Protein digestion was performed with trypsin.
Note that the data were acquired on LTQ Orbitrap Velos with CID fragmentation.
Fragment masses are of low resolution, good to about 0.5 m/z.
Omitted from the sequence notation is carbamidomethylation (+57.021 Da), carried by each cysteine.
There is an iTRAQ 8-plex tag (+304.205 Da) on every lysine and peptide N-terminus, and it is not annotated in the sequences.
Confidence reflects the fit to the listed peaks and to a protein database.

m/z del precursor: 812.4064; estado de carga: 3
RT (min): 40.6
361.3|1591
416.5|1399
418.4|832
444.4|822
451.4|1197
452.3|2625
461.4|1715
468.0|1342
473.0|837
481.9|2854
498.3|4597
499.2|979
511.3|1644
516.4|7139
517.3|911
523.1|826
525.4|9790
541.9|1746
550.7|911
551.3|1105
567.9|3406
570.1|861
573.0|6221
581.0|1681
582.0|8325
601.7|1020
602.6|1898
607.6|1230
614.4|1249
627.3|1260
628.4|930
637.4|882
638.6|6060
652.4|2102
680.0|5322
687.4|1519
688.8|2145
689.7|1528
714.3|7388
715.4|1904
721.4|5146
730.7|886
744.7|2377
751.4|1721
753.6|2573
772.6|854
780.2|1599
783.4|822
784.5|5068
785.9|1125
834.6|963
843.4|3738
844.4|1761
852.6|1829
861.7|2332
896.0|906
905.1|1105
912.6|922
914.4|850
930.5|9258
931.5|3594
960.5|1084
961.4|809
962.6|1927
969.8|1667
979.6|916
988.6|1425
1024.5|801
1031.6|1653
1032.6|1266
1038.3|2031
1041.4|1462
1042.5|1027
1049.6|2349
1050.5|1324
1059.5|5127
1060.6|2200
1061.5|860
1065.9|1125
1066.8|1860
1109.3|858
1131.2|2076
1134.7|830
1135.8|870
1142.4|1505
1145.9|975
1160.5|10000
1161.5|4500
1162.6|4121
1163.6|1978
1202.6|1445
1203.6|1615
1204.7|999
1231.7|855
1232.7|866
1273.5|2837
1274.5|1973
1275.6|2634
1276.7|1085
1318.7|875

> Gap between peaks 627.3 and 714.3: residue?
The distance between the peaks is 87.0, which fits the residue mass of serine (S), 87.0.

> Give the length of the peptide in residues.
It has 18 residues.

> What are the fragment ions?
y3 = 361.3 | y4 = 498.3 | y5 = 627.3 | y6 = 714.3 | y7 = 843.4 | y8 = 930.5 | y9 = 1059.5 | y10 = 1160.5 | y10++ = 581.0 | y11 = 1273.5 | y11++ = 637.4 | b3 = 687.4 | b5 = 962.6 | b5++ = 481.9 | b6 = 1049.6 | b6++ = 525.4 | b7++ = 582.0 | b8++ = 638.6 | b9++ = 688.8 | b10++ = 753.6 | b12++ = 861.7 | b13++ = 905.1 | b14++ = 969.8 | b15++ = 1038.3 | b16++ = 1066.8 | b17++ = 1131.2 | b6-H2O = 1031.6 | b9-H2O++ = 680.0 | a7 = 1134.7 | y4 13C = 499.2 | y6 13C = 715.4 | y7 13C = 844.4 | y8 13C = 931.5 | b6-H2O 13C = 1032.6 | b6 13C = 1050.5 | y9 13C = 1060.6 | y10 13C = 1161.5 | y11 13C = 1274.5

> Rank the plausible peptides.
RPEFQSLLTESESEHGER
Probability: 99%
Other possibilities: nothing close